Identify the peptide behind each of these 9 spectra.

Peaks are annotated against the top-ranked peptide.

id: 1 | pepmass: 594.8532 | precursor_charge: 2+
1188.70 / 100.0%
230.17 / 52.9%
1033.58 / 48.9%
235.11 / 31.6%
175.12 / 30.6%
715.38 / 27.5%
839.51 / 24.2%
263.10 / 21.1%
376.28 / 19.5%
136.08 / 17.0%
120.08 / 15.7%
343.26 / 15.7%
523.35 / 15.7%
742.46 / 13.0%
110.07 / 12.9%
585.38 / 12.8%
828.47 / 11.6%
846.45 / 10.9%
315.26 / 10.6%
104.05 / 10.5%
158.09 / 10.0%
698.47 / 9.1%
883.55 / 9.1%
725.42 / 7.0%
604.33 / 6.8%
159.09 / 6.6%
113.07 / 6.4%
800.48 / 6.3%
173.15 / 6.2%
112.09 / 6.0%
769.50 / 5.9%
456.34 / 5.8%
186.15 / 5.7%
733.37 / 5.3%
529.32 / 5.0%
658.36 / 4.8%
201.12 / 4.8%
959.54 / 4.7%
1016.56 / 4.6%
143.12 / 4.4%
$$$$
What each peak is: 175.12 -> y1 +R, 604.33 -> y6, 733.37 -> y7 +E, 846.45 -> y8 +L, 343.26 -> b1 +[+229.1629]-L, 456.34 -> b2 +L, 585.38 -> b3 +E, 698.47 -> b4 +L, 769.50 -> b5 +A, 883.55 -> b7 +GG, 158.09 -> y1-NH3, 315.26 -> a1, 1188.70 -> prec, 104.05 -> M immonium, 112.09 -> R-NH3 immonium, 230.17 -> cleaved tag
Match: [+229.1629]-LLELAGGMR
Est. probability: 0.99

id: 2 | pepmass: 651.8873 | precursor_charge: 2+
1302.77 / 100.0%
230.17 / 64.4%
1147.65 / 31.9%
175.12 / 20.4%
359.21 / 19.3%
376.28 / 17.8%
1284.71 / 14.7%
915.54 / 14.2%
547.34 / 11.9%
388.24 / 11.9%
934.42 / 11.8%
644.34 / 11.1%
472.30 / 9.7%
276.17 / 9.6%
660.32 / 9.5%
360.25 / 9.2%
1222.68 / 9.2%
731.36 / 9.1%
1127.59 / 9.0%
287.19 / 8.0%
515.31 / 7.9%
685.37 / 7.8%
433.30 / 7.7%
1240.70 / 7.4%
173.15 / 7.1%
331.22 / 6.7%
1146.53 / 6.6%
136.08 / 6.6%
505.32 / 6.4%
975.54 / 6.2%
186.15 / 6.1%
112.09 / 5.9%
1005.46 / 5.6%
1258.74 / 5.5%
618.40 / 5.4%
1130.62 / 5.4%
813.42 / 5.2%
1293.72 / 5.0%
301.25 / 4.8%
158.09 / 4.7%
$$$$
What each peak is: 376.28 -> y1 +K[+229.1629], 505.32 -> y2 +E, 618.40 -> y3 +I, 915.54 -> y6 +PAE, 287.19 -> b1 +[+229.1629]-G, 388.24 -> b2 +T, 685.37 -> b5 +PAE, 360.25 -> a2, 1302.77 -> prec, 230.17 -> cleaved tag
Match: [+229.1629]-GTPAEIEK[+229.1629]
Est. probability: 0.99

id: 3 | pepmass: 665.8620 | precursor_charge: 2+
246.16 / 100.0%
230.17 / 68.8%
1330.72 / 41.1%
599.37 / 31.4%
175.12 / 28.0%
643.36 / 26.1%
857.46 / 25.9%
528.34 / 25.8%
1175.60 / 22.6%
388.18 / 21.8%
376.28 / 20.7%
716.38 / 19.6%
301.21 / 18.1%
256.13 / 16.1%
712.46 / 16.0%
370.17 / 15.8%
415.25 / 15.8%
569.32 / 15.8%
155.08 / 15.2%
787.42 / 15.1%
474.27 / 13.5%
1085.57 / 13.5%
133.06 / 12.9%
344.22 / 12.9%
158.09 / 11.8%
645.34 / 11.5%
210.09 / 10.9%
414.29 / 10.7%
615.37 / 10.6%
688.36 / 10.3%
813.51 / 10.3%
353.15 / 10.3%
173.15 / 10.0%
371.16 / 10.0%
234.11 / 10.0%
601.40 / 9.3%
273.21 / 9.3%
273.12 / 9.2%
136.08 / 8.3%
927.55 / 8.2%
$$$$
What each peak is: 175.12 -> y1 +R, 246.16 -> y2 +A, 474.27 -> y4 +LD, 688.36 -> y6 +VD, 344.22 -> b1 +[+229.1629]-N, 415.25 -> b2 +A, 528.34 -> b3 +I, 643.36 -> b4 +D, 857.46 -> b6 +VD, 1085.57 -> b8 +LD, 158.09 -> y1-NH3, 615.37 -> a4, 1330.72 -> prec, 230.17 -> cleaved tag
Match: [+229.1629]-NAIDVDLDAR
Est. probability: 0.99

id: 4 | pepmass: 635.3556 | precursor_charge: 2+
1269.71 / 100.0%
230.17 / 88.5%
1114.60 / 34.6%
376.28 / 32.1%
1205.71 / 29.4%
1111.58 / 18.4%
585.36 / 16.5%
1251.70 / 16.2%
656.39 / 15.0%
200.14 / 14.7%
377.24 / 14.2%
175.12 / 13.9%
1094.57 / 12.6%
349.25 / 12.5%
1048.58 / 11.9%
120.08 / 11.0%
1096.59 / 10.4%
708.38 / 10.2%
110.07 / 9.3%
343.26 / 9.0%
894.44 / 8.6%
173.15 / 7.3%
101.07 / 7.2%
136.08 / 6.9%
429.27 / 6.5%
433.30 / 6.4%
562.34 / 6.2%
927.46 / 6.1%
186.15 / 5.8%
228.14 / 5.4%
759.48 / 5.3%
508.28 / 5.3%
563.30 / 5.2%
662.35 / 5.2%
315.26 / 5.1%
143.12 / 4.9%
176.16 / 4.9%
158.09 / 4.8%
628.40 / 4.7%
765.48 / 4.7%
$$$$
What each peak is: 376.28 -> y1 +K[+229.1629], 562.34 -> y3 +AD, 927.46 -> y6 +SYD, 343.26 -> b1 +[+229.1629]-L, 708.38 -> b4 +SYD, 894.44 -> b6 +AD, 315.26 -> a1, 1269.71 -> prec, 136.08 -> Y immonium, 230.17 -> cleaved tag
Match: [+229.1629]-LSYDADK[+229.1629]
Est. probability: 0.90

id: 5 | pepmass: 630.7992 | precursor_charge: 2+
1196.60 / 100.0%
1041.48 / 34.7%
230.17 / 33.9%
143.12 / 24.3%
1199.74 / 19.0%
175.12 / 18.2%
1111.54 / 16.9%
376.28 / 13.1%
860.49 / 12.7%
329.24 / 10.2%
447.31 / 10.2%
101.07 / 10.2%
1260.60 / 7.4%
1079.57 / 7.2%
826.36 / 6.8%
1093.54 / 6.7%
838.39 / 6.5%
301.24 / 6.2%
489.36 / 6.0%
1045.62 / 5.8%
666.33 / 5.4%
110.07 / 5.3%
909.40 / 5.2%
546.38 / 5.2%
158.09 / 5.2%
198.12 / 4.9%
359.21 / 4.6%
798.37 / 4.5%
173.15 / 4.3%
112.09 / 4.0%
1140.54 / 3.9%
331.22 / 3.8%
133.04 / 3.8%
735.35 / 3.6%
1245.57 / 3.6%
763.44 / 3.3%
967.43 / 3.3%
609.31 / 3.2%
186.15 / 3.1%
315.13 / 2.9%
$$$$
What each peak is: 175.12 -> y1 +R, 359.21 -> b1 +[+229.1629]-E, 609.31 -> b3 +SY, 666.33 -> b4 +G, 826.36 -> b5 +C[+57.0215], 158.09 -> y1-NH3, 838.39 -> y7-CH4SO, 909.40 -> b6-CH4SO, 331.22 -> a1, 798.37 -> a5, 1260.60 -> prec, 112.09 -> R-NH3 immonium, 133.04 -> C(cam) immonium, 230.17 -> cleaved tag
Match: [+229.1629]-ESYGC[+57.0215]M[+15.9949]IR
Est. probability: 0.90

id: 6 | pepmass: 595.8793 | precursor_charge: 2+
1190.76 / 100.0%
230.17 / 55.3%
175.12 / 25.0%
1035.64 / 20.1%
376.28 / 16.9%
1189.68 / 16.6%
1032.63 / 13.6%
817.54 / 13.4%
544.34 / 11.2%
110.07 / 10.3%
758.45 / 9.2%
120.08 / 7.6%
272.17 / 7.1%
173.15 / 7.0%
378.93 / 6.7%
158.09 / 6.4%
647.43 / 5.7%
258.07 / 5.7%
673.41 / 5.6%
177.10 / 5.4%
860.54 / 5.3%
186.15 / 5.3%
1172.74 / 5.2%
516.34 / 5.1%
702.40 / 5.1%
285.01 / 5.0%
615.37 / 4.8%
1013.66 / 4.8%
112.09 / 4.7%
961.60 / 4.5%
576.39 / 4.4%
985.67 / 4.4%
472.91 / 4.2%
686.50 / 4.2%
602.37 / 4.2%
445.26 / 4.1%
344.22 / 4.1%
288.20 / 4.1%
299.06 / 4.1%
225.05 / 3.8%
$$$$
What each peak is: 376.28 -> y1 +K[+229.1629], 576.39 -> y3 +SL, 647.43 -> y4 +A, 860.54 -> y7 +GGV, 445.26 -> b3 +[+229.1629]-TGG, 544.34 -> b4 +V, 615.37 -> b5 +A, 702.40 -> b6 +S, 516.34 -> a4, 1190.76 -> prec, 230.17 -> cleaved tag
Match: [+229.1629]-TGGVASLK[+229.1629]
Est. probability: 0.90

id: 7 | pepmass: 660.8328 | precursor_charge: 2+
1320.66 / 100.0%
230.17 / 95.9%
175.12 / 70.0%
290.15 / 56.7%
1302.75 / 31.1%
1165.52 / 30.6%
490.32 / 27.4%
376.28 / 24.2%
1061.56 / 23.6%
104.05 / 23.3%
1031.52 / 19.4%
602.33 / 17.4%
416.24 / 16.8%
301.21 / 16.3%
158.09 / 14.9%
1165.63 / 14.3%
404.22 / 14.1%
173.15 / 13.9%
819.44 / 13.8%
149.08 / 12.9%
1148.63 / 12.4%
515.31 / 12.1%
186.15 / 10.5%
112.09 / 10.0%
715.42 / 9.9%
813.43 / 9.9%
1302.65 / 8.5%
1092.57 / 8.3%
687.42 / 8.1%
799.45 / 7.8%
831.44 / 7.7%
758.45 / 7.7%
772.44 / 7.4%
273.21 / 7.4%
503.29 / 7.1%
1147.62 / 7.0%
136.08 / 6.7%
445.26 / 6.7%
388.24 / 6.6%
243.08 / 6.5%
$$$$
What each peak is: 175.12 -> y1 +R, 290.15 -> y2 +D, 416.24 -> b2 +[+229.1629]-GE, 515.31 -> b3 +V, 602.33 -> b4 +S, 715.42 -> b5 +I, 772.44 -> b6 +G, 1031.52 -> b9 +SGD, 158.09 -> y1-NH3, 388.24 -> a2, 1320.66 -> prec, 112.09 -> R-NH3 immonium, 230.17 -> cleaved tag
Match: [+229.1629]-GEVSIGSGDDR
Est. probability: 0.99

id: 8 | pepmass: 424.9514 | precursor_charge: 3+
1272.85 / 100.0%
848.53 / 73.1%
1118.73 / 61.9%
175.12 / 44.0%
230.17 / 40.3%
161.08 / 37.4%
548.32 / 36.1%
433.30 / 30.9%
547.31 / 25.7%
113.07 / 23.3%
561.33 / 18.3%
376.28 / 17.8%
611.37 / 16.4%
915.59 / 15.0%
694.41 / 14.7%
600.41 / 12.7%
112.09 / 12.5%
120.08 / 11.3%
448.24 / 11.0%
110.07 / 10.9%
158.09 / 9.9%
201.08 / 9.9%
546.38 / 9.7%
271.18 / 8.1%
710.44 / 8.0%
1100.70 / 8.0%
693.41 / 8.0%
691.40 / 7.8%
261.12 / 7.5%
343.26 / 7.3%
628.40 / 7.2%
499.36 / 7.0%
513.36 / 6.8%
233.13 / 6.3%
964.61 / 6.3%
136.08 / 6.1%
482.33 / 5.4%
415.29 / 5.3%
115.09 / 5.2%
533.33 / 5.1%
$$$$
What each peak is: 376.28 -> y1 +K[+229.1629], 433.30 -> y2 +G, 546.38 -> y3 +I, 343.26 -> b1 +[+229.1629]-I, 499.36 -> b2 +R, 628.40 -> b3 +E, 415.29 -> y2-H2O, 482.33 -> b2-NH3, 611.37 -> b3-NH3, 710.44 -> b4-NH3, 600.41 -> a3, 1272.85 -> prec, 112.09 -> R-NH3 immonium, 230.17 -> cleaved tag
Match: [+229.1629]-IREVIGK[+229.1629]
Est. probability: 0.99

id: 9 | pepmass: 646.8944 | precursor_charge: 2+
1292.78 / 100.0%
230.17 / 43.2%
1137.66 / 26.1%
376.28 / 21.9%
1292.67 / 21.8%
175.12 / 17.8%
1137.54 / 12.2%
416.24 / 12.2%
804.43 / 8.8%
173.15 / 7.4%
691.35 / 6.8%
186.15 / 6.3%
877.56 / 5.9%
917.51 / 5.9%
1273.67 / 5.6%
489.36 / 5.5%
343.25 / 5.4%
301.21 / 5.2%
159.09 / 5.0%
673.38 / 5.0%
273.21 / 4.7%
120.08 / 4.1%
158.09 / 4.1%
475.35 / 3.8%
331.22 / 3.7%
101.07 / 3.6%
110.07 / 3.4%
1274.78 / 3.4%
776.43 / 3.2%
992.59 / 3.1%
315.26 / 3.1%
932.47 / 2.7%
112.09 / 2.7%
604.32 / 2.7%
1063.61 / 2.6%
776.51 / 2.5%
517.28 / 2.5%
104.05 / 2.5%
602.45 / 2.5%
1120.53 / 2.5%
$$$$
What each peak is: 376.28 -> y1 +K[+229.1629], 489.36 -> y2 +I, 602.45 -> y3 +L, 776.51 -> y5 +SS, 877.56 -> y6 +T, 992.59 -> y7 +D, 301.21 -> b1 +[+229.1629]-A, 416.24 -> b2 +D, 517.28 -> b3 +T, 604.32 -> b4 +S, 691.35 -> b5 +S, 804.43 -> b6 +L, 917.51 -> b7 +I, 273.21 -> a1, 776.43 -> a6, 1292.78 -> prec, 230.17 -> cleaved tag
Match: [+229.1629]-ADTSSLIK[+229.1629]
Est. probability: 0.99

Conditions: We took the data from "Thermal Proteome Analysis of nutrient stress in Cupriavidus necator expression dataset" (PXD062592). The origin of the sample is Cupriavidus necator H16. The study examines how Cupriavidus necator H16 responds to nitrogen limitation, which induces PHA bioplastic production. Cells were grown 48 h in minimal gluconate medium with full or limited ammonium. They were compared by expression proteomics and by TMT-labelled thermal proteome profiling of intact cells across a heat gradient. The peptides result from digestion with trypsin. Data were collected on Q Exactive. Processing: isotope clusters collapsed and converted to charge 1; other peaks left as measured.